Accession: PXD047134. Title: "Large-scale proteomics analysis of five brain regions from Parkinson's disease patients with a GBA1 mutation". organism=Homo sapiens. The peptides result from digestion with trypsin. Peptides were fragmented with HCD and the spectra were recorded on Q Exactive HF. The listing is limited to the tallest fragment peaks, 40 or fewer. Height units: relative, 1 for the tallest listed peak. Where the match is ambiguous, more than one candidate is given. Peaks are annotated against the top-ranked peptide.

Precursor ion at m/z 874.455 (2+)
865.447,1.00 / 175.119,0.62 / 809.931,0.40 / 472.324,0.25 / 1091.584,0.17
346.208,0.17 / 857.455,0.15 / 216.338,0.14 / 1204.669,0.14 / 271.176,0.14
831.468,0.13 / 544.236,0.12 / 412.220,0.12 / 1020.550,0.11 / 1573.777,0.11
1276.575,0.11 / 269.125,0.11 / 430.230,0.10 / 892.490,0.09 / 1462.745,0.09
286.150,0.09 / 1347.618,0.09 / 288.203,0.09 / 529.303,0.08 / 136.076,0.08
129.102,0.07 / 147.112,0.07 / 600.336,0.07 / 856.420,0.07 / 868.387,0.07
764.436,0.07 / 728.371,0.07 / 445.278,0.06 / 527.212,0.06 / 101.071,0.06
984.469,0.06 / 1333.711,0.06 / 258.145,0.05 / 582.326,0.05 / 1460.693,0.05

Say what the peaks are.
101.071  imm Q
136.076  imm Y
175.119  y1
269.125  b2-NH3
271.176  y2-NH3
286.150  b2
288.203  y2
472.324  y4
527.212  b4-NH3
544.236  b4
764.436  y6
809.931  y13++
856.420  b7
865.447  p-H2O++
892.490  y7
984.469  b8
1020.550  y8
1091.584  y9
1204.669  y10
1276.575  b10
1333.711  y11
1347.618  b11
1460.693  b12
1462.745  y12
1573.777  b13

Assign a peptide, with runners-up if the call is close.
EREELAQQYEAILR (0.99)

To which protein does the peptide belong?
Synaptic vesicle glycoprotein 2A (SV2A, Q7L0J3), residues 144 to 157.

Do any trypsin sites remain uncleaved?
1, C-terminal to R2.

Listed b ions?
b2, b4, b7, b8, b10, b11, b12 and b13.